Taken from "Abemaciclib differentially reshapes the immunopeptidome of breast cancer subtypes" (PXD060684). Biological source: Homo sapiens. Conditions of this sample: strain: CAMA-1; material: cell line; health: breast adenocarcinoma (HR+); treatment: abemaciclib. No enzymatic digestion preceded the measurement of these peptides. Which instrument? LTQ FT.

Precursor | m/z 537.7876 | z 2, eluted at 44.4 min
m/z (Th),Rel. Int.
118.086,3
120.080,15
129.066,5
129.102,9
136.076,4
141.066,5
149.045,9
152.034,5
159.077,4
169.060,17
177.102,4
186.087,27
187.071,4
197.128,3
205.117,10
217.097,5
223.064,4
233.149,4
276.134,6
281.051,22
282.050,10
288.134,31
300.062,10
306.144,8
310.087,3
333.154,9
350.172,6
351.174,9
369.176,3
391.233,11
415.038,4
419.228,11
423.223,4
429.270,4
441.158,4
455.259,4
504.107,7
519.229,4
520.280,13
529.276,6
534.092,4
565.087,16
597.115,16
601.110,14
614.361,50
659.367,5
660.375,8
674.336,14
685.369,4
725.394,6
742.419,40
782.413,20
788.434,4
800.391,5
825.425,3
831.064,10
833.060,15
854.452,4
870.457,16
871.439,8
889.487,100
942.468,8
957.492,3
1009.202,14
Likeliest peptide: GQFQGRPVSV
Assignment confidence: 99%
Competing matches: none in contention
Modified residues: none; Molecular formula: C47H75N15O14; Calculated monoisotopic mass: 1073.5618 Da; Bonds covered: 6 of 9; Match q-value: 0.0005; Species: Homo sapiens; Residues the ladder does not order: G1-Q2, G5-R6, P7-V8
Peaks accounted for: 118.086: y1, 205.117: y2, 614.361: y6, 742.419: y7, 889.487: y8, 186.087: b2, 333.154: b3, 674.336: b6, 870.457: b8, 957.492: b9, 725.394: y7-NH3, 169.060: b2-NH3, 529.276: parent-NH3^2+, 197.128: internal PV, 276.134: internal QF, 120.080: immonium F